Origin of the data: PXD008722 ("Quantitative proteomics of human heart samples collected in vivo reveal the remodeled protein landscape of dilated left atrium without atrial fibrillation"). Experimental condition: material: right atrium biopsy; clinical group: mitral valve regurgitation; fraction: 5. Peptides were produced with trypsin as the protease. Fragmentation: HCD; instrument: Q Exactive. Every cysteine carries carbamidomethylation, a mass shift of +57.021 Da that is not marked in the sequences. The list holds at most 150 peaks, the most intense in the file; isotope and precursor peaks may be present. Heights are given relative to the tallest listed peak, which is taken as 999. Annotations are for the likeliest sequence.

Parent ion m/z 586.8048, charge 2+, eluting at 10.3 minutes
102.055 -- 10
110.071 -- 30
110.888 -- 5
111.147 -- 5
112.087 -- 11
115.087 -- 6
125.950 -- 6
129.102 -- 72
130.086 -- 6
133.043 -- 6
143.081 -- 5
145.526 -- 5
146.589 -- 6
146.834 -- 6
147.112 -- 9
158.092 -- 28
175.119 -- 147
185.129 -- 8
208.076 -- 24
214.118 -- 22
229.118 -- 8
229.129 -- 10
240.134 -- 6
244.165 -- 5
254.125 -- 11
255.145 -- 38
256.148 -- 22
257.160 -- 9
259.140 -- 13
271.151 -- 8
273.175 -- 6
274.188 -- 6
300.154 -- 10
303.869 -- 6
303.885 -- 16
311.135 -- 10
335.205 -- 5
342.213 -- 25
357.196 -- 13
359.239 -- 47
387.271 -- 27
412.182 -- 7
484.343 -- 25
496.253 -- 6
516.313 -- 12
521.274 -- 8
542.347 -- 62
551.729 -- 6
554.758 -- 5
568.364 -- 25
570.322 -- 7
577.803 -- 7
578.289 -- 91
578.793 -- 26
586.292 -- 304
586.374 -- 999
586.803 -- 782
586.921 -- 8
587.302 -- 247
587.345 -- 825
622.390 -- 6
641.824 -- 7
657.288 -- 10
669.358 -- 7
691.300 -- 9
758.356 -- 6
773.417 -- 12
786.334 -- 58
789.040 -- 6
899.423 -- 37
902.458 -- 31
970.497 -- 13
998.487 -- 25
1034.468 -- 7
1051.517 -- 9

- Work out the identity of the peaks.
  y1+ at 175.119, y2+ at 274.188, y3+ at 387.271, y4+ at 516.313, y6+ at 773.417, y7+ at 902.458, b2+ at 271.151, b5+ at 657.288, b6+ at 786.334, b7+ at 899.423, b8+ at 998.487, y1-NH3+ at 158.092, y2-NH3+ at 257.160, y8-NH3++ at 521.274, b2-NH3+ at 254.125, a8+ at 970.497, parent-H2O++ at 577.803, parent-NH3++ at 578.289, parent++ at 586.803, imm. E at 102.055, imm. R-NH3 at 112.087, parent-NH3++ isotope at 578.793, parent++ isotope at 587.302

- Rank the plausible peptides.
    NREQEEIVR | 99%

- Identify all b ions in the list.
  b2, b5, b6, b7 and b8.

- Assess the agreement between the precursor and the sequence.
  The theoretical value, m/z 586.8046, yields a relative error of +0.4 ppm.

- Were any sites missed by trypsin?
  missed=1; after R2.